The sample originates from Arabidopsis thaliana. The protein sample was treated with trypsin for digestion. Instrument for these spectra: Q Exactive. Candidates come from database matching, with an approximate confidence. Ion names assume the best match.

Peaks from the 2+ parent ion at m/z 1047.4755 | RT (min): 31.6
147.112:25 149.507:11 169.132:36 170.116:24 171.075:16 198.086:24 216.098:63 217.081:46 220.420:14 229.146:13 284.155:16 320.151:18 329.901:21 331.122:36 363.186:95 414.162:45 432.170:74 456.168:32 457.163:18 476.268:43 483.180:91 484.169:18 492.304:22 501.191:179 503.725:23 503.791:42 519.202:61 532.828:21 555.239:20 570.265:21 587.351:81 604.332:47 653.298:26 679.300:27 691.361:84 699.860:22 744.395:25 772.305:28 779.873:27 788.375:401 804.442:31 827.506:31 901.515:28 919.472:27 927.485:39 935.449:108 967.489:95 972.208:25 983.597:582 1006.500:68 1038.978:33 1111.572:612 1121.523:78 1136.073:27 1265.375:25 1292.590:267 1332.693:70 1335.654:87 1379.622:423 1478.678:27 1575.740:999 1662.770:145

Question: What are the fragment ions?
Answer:
147.112: y1
198.086: int NT-18
216.098: int NT
217.081: b2
331.122: b3
363.186: y3
414.162: b4-18
432.170: b4
476.268: y4
501.191: b5-18
519.202: b5
604.332: y5
691.361: y6
788.375: y15^2
804.442: y7
919.472: y8
1006.500: y9
1121.523: y10
1292.590: y12
1379.622: y13
1478.678: y14
1575.740: y15
1662.770: y16

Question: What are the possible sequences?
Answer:
  SENTSPVSGNDSDLSQLSEK, confident, 99%

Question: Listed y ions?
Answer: y1, y3, y4, y5, y6, y7, y8, y9, y10, y12, y13, y14, y15 and y16.

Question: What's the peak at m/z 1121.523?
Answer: You are looking at y10 at m/z 1121.523, which corresponds to the last 10 residues (DSDLSQLSEK), charge 1+.